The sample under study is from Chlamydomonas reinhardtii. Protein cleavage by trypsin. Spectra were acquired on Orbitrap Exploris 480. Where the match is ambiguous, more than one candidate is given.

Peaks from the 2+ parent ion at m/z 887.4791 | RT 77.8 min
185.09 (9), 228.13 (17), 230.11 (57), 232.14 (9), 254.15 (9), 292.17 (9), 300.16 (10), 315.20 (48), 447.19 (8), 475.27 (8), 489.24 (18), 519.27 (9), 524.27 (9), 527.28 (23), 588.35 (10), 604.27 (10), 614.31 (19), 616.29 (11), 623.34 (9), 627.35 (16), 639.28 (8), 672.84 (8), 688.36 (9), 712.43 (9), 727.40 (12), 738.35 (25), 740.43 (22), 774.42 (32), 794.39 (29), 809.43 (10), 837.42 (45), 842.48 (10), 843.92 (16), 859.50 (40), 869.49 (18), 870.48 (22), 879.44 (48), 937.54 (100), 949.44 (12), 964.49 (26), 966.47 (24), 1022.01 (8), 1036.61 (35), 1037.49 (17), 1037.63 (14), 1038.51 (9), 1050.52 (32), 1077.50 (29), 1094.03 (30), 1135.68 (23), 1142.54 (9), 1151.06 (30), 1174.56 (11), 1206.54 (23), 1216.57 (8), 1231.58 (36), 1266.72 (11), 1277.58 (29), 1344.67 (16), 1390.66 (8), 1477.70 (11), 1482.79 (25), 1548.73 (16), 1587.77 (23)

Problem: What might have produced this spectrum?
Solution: KYSEMVVPILSPDPAK
P(correct): 99%

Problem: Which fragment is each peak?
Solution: 292.17 (b2), 315.20 (y3), 447.19 (int. SEMV), 527.28 (y5), 614.31 (y6), 623.34 (int. PILSPD), 639.28 (b5), 727.40 (y7), 738.35 (b6), 809.43 (a7), 837.42 (b7), 937.54 (y9), 1036.61 (y10), 1135.68 (y11), 1266.72 (y12), 1482.79 (y14)
Likely interfering peptide: TGAMNSGDGIAVGWLGHASFKDQEGR/3 at m/z 887.75, with 230.11 (b3), 232.14 (y2), 489.24 (y4), 604.27 (y5), 879.44 (y7), 966.47 (y8), 1174.56 (y10), 1231.58 (y11), 1344.67 (y12), 1587.77 (y14)